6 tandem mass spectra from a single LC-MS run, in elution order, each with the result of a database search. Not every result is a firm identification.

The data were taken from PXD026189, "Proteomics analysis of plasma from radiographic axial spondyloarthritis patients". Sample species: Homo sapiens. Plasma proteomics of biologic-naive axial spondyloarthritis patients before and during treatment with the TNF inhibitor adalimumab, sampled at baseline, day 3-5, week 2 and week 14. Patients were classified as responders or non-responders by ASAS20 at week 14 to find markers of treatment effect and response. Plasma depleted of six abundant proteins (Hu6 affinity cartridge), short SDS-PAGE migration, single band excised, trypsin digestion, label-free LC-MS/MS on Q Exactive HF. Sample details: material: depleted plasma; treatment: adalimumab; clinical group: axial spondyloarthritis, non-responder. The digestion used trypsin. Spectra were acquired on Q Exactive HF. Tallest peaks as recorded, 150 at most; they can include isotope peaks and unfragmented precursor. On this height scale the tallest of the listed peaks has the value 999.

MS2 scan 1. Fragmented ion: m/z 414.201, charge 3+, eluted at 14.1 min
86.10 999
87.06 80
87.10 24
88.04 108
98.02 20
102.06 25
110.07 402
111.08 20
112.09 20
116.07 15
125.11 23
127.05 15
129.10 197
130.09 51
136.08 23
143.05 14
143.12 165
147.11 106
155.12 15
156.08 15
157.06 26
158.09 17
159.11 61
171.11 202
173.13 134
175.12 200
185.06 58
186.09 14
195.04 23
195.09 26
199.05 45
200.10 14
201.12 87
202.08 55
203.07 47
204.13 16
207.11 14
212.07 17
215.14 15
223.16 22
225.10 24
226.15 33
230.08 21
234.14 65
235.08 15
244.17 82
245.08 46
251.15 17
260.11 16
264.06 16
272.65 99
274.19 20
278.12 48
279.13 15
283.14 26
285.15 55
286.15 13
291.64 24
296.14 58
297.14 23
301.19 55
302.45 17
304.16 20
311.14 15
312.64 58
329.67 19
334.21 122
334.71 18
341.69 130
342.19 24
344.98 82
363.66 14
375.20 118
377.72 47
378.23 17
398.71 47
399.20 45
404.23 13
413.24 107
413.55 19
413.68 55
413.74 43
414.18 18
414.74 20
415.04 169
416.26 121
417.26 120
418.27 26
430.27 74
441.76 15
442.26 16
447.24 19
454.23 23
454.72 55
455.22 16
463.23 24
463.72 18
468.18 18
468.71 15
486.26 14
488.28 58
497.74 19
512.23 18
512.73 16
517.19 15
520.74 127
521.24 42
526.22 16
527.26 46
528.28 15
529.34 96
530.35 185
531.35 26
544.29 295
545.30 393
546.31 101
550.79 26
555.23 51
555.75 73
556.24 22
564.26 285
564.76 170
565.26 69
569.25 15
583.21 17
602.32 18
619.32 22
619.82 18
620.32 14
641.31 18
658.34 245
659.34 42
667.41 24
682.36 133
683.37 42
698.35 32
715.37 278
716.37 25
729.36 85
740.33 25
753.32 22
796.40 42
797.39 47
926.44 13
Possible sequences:
* LSN[Deamidated]ENHGIAQ[Deamidated]R | low, 50%
* LSNEN[Deamidated]HGIAQ[Deamidated]R | low, 50%
Taxon: Homo sapiens
What each peak is for the leading candidate: 86.10 -> L/I immonium, 110.07 -> H immonium, 545.30 -> y5, 564.26 -> y10++, 171.11 -> internal-GI, 175.12 -> y1, 564.76 -> y10++ 13C, 143.12 -> internal-GI-CO, 173.13 -> a2, 682.36 -> y6, 341.69 -> y6++, 520.74 -> y9++, 375.20 -> y3, 546.31 -> y5 13C, 201.12 -> b2, 87.06 -> N immonium, 555.75 -> y10-NH3++, 565.26 -> y10++ 13C2, 185.06 -> internal-SN[Deamidated]-H2O, 488.28 -> y4, 454.72 -> y8-NH3++, 203.07 -> internal-SN[Deamidated], 398.71 -> y7++, 245.08 -> internal-N[Deamidated]E, 521.24 -> y9++ 13C, 796.40 -> y7, 683.37 -> y6 13C, 195.09 -> internal-HG, 102.06 -> E immonium, 87.10 -> L/I immonium 13C, 463.23 -> y8++, 342.19 -> y6++ 13C, 454.23 -> y8-H2O++, 753.32 -> b7, 112.09 -> R-NH3 immonium, 304.16 -> y2, 111.08 -> H immonium 13C, 512.23 -> y9-NH3++, 158.09 -> y1-NH3, 455.22 -> y8-NH3++ 13C, 512.73 -> y9-NH3++ 13C, 528.28 -> y5-NH3, 286.15 -> y2-H2O

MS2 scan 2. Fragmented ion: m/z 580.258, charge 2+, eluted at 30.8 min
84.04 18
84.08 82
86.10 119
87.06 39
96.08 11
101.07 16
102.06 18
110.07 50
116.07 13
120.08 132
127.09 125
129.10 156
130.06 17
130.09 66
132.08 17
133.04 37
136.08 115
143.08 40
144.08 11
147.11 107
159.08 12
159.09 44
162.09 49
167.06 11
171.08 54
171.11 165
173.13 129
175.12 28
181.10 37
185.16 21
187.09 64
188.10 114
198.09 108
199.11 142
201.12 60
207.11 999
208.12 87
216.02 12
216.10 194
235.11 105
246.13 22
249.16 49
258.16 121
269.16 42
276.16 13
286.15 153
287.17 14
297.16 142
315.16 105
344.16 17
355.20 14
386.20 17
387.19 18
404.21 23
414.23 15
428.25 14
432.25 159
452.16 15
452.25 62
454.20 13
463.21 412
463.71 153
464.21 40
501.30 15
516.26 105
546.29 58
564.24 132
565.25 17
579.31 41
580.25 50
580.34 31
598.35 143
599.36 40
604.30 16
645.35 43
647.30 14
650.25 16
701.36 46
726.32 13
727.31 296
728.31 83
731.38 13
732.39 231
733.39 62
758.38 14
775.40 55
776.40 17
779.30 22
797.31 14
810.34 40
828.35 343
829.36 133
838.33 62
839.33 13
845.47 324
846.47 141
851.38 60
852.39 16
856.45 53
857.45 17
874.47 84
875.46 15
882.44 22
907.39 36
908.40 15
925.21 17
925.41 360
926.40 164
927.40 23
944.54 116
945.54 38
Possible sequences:
* SFPTYC[Carbamidomethyl]QQ[Deamidated]K | very high, 98%
Mods: carbamidomethylation on C6 and deamidation on Q8
Calculated monoisotopic mass: 1158.5016 Da
Matched intensity: 49%
Taxon: Homo sapiens
Order not shown by the fragments: S1-F2
What each peak is: 207.11 -> a2, 463.21 -> y7++, 925.41 -> y7, 828.35 -> y6, 727.31 -> y5, 171.11 -> internal-PT-CO, 129.10 -> y1-H2O, 463.71 -> y7++ 13C, 199.11 -> internal-PT, 829.36 -> y6 13C, 120.08 -> F immonium, 564.24 -> y4, 136.08 -> Y immonium, 147.11 -> y1, 235.11 -> b2, 208.12 -> a2 13C, 728.31 -> y5 13C, 84.08 -> K-NH3 immonium, 130.09 -> y1-NH3, 464.21 -> y7++ 13C2, 810.34 -> y6-H2O, 133.04 -> C(cam) immonium, 181.10 -> internal-PT-H2O, 907.39 -> y7-H2O, 404.21 -> y3, 84.04 -> Q-NH3 immonium, 387.19 -> y3-NH3, 386.20 -> y3-H2O, 565.25 -> y4 13C, 101.07 -> Q immonium, 452.16 -> internal-YC[Carbamidomethyl]Q, 454.20 -> y7-H2O++, 276.16 -> y2

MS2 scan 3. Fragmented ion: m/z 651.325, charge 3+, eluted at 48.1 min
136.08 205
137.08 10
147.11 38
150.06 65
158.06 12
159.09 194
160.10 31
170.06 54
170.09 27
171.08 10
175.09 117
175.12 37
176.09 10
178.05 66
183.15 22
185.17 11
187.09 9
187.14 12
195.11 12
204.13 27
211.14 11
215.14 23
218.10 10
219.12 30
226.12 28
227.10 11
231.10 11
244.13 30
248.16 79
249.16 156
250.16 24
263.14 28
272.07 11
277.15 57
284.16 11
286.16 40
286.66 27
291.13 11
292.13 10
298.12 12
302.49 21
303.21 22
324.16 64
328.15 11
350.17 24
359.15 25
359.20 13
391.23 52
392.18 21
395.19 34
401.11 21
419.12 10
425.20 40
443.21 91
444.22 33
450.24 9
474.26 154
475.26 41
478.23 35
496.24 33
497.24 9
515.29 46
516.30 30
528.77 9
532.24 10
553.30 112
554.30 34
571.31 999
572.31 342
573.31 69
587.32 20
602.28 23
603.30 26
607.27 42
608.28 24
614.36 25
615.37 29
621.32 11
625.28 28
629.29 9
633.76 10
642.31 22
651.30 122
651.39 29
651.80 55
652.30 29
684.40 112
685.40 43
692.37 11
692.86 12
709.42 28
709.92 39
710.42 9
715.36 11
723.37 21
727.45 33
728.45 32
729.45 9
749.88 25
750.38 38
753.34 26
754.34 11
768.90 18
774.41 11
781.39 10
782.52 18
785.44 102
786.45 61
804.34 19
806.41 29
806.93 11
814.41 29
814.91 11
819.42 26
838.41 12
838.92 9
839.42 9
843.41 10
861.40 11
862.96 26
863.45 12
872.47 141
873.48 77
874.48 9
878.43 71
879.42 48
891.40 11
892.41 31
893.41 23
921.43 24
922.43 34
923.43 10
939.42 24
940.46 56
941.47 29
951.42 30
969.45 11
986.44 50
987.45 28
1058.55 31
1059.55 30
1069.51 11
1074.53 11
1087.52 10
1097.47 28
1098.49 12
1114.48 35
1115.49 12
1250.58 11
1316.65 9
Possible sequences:
* YLDKTEQW[Oxidation]STLPPETK | moderate, 75%
What each peak is: 571.31 -> y5, 572.31 -> y5 13C, 136.08 -> Y immonium, 159.09 -> W immonium, 249.16 -> a2, 474.26 -> y4, 872.47 -> y8, 553.30 -> y5-H2O, 684.40 -> y6, 785.44 -> y7, 248.16 -> y2, 873.48 -> y8 13C, 878.43 -> b7, 573.31 -> y5 13C2, 324.16 -> internal-PPE, 277.15 -> b2, 879.42 -> b7 13C, 685.40 -> y6 13C, 475.26 -> y4 13C, 286.16 -> y5++, 425.20 -> internal-PPET, 750.38 -> b6, 147.11 -> y1, 160.10 -> W immonium 13C, 244.13 -> internal-DK, 286.66 -> y5++ 13C, 359.15 -> internal-TEQ, 250.16 -> a2 13C, 215.14 -> internal-TL, 183.15 -> internal-LP-CO, 392.18 -> b3, 359.20 -> y3-H2O, 195.11 -> internal-PP, 187.14 -> internal-TL-CO, 838.41 -> y14++, 1250.58 -> b10-H2O, 621.32 -> b5, 211.14 -> internal-LP, 227.10 -> internal-PE, 231.10 -> internal-TE, 328.15 -> internal-PET, 861.40 -> b7-NH3, 137.08 -> Y immonium 13C, 532.24 -> b8-NH3++, 874.48 -> y8 13C2, 839.42 -> y14++ 13C2, 838.92 -> y14++ 13C, 528.77 -> y9-H2O++

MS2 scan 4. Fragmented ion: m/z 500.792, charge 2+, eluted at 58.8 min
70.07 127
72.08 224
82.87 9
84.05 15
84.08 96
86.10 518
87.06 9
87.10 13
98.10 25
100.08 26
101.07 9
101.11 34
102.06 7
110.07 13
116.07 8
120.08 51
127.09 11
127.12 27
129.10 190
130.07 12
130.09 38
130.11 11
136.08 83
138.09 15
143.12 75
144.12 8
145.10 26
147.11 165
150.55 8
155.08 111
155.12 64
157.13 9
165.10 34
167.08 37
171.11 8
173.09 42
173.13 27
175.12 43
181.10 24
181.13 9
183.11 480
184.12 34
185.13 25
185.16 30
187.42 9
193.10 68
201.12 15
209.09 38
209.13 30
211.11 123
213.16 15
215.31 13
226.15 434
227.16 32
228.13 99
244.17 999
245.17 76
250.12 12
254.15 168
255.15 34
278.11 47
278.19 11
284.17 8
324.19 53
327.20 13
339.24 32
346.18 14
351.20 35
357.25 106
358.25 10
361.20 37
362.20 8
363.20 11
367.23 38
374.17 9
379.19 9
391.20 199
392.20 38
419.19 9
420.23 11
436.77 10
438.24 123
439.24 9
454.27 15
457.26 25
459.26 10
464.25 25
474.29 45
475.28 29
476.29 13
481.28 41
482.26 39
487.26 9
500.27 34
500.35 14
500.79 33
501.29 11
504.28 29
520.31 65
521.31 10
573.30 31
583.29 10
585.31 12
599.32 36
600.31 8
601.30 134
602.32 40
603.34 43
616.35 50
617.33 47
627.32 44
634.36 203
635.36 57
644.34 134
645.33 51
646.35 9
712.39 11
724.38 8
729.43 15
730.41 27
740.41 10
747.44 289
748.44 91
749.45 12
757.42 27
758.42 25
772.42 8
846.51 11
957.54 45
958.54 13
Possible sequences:
* AT[Dehydrated]VLNYLPK | high, 85%
Mods: dehydration on T2
Calculated monoisotopic mass: 999.5753 Da
Matched intensity: 75%
Order not shown by the fragments: A1-T2
What each peak is: 244.17 -> y2, 86.10 -> L/I immonium, 183.11 -> internal-T[Dehydrated]V, 226.15 -> a3, 747.44 -> y6, 72.08 -> V immonium, 634.36 -> y5, 391.20 -> internal-LNY, 129.10 -> y1-H2O, 254.15 -> b3, 147.11 -> y1, 644.34 -> b6, 70.07 -> P immonium, 155.08 -> b2, 357.25 -> y3, 228.13 -> internal-LN, 84.08 -> K-NH3 immonium, 748.44 -> y6 13C, 136.08 -> Y immonium, 245.17 -> y2 13C, 520.31 -> y4, 155.12 -> internal-T[Dehydrated]V-CO, 635.36 -> y5 13C, 616.35 -> a6, 278.11 -> internal-NY, 617.33 -> y5-NH3, 627.32 -> b6-NH3, 481.28 -> b5, 392.20 -> internal-LNY 13C, 367.23 -> b4, 130.09 -> y1-NH3, 101.11 -> K immonium, 184.12 -> internal-T[Dehydrated]V 13C, 165.10 -> internal-T[Dehydrated]V-H2O, 255.15 -> b3 13C, 500.79 -> precursor++, 339.24 -> y3-H2O, 227.16 -> a3 13C, 185.16 -> internal-VL-CO, 504.28 -> internal-LNYL, 730.41 -> y6-NH3, 757.42 -> b7, 758.42 -> b7 13C, 464.25 -> b5-NH3, 729.43 -> a7, 213.16 -> internal-VL, 327.20 -> internal-VLN, 87.10 -> L/I immonium 13C, 749.45 -> y6 13C2, 250.12 -> internal-NY-CO, 130.11 -> y1-H2O 13C, 127.09 -> a2, 501.29 -> precursor++ 13C, 846.51 -> y7, 521.31 -> y4 13C, 358.25 -> y3 13C, 87.06 -> N immonium

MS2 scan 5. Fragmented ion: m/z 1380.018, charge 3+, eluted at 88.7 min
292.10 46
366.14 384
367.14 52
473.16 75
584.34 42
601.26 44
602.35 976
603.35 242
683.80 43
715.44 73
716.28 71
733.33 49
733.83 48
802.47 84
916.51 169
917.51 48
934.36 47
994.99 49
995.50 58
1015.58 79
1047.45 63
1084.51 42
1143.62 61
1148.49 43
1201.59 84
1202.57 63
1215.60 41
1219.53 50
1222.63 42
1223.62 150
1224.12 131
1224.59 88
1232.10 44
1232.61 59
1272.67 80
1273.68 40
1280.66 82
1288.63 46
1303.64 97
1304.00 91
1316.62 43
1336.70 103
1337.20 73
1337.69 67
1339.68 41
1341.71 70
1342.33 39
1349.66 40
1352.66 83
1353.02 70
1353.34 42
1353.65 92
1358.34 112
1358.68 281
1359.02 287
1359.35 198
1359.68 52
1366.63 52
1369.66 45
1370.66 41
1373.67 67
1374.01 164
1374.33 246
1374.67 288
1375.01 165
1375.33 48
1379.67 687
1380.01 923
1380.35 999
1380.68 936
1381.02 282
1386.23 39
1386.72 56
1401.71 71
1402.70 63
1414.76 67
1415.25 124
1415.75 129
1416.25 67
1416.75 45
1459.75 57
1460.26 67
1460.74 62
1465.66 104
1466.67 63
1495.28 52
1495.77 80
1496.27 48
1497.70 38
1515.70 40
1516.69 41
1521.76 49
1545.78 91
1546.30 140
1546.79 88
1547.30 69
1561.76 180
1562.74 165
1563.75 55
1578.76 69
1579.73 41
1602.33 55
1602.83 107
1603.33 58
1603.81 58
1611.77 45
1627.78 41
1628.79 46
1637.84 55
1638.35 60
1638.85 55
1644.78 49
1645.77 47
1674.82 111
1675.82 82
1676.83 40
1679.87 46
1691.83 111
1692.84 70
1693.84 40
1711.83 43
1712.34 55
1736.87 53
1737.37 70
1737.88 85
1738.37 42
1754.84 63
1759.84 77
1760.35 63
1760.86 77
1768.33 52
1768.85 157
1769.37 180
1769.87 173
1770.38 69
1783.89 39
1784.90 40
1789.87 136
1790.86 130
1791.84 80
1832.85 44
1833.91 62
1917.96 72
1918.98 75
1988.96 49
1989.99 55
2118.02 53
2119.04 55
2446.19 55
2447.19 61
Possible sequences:
* NN[Deamidated]NEKDM[Oxidation]ALTAFVLISLQEAKDIC[Carbamidomethyl]EEQVNSLPGSITK at M+1 | low, 50%
* N[Deamidated]NNEKDM[Oxidation]ALTAFVLISLQEAKDIC[Carbamidomethyl]EEQVNSLPGSITK at M+1 | low, 40%
Taxon: Homo sapiens
What each peak is for the leading candidate: 1380.35 -> precursor+++ 13C2, 602.35 -> y6, 1380.68 -> precursor+++ 13C3, 1380.01 -> precursor+++ 13C, 1379.67 -> precursor+++, 1374.67 -> precursor-H2O+++ 13C3, 1359.02 -> precursor-CH4SO+++ 13C2, 1358.68 -> precursor-CH4SO+++ 13C, 1374.33 -> precursor-H2O+++ 13C2, 603.35 -> y6 13C, 1359.35 -> precursor-CH4SO+++ 13C3, 1561.76 -> y14, 916.51 -> y9, 1374.01 -> precursor-H2O+++ 13C, 1223.62 -> y22++, 1546.30 -> y28++ 13C, 1789.87 -> y16, 1224.12 -> y22++ 13C, 1358.34 -> precursor-CH4SO+++, 1674.82 -> y15, 1691.83 -> b15, 1602.83 -> y29++ 13C, 1465.66 -> b13, 1336.70 -> y24++, 1545.78 -> y28++, 1546.79 -> y28++ 13C2, 802.47 -> y8, 1675.82 -> y15 13C, 1272.67 -> y12, 1015.58 -> y10, 1760.86 -> b31-NH3++ 13C2, 1759.84 -> b31-NH3++, 473.16 -> b4, 1918.98 -> y17 13C, 715.44 -> y7, 1337.20 -> y24++ 13C, 1917.96 -> y17, 716.28 -> b6, 1401.71 -> y13, 1692.84 -> b15 13C, 1578.76 -> b14, 1547.30 -> y28++ 13C3, 1373.67 -> precursor-H2O+++, 1460.26 -> y26++ 13C, 1337.69 -> y24++ 13C2, 1047.45 -> b9, 1760.35 -> b31-NH3++ 13C, 2447.19 -> y22 13C, 1143.62 -> y11, 1638.35 -> y30++ 13C, 1232.61 -> b22++ 13C, 995.50 -> y18++ 13C, 1603.33 -> y29++ 13C2, 1459.75 -> y26++, 1386.72 -> y25++ 13C, 1637.84 -> y30++, 1712.34 -> b30++ 13C, 2446.19 -> y22, 2119.04 -> y19 13C, 1638.85 -> y30++ 13C2, 1602.33 -> y29++, 2118.02 -> y19, 1495.28 -> y27++, 1768.33 -> b31++, 1219.53 -> b11, 733.33 -> b13++, 994.99 -> y18++, 1988.96 -> y18, 733.83 -> b13++ 13C, 934.36 -> b8, 1288.63 -> b23++, 1232.10 -> b22++, 601.26 -> b5, 1148.49 -> b10, 1711.83 -> b30++, 683.80 -> b12++, 584.34 -> y6-H2O, 1676.83 -> y15 13C2, 1273.68 -> y12 13C, 1693.84 -> b15 13C2, 1386.23 -> y25++, 1497.70 -> b26++

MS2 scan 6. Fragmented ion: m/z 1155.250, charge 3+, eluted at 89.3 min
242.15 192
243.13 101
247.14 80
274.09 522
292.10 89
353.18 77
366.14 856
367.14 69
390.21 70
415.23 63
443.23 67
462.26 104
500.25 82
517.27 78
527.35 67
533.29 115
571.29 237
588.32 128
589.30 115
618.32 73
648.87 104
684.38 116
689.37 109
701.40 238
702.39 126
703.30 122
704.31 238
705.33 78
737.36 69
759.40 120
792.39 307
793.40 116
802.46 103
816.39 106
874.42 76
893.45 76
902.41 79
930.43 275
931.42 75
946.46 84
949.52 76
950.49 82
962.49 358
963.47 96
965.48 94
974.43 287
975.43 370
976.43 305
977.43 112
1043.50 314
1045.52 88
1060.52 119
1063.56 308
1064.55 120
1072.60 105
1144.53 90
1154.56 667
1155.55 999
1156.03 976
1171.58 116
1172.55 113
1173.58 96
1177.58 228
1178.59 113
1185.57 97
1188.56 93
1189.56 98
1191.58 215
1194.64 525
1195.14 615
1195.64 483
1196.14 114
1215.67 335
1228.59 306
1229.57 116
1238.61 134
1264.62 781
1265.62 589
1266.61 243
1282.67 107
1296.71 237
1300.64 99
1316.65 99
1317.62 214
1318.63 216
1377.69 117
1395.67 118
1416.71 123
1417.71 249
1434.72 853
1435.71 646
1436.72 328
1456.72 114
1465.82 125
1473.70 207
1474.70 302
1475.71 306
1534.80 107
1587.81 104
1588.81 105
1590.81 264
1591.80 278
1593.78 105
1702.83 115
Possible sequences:
* Q[Deamidated]LQFALPDSLTTWEIQ[Deamidated]GVGISNTGIC[Carbamidomethyl]VADTVK | very low, 35%
* QLQ[Deamidated]FALPDSLTTWEIQGVGISNTGIC[Carbamidomethyl]VADTVK at M+1 | very low, 30%
* QLQ[Deamidated]FALPDSLTTWEIQ[Deamidated]GVGISNTGIC[Carbamidomethyl]VADTVK | very low, 10%
* QLQFALPDSLTTWEIQ[Deamidated]GVGISNTGIC[Carbamidomethyl]VADTVK at M+1 | very low, 5%
Taxon: Homo sapiens
What each peak is for the leading candidate: 1434.72 -> y14, 1264.62 -> y12, 1265.62 -> y12 13C, 962.49 -> y9, 1063.56 -> y10, 792.39 -> y7, 1590.81 -> y16, 1417.71 -> y14-NH3, 571.29 -> b5-H2O, 1177.58 -> y11, 702.39 -> b6, 1416.71 -> y14-H2O, 1377.69 -> y13, 684.38 -> b6-H2O, 793.40 -> y7 13C, 1702.83 -> y17-NH3, 533.29 -> y5, 589.30 -> b5, 1178.59 -> y11 13C, 462.26 -> y4, 243.13 -> b2, 1316.65 -> b12, 1045.52 -> y10-H2O, 500.25 -> b4-H2O, 353.18 -> b3-H2O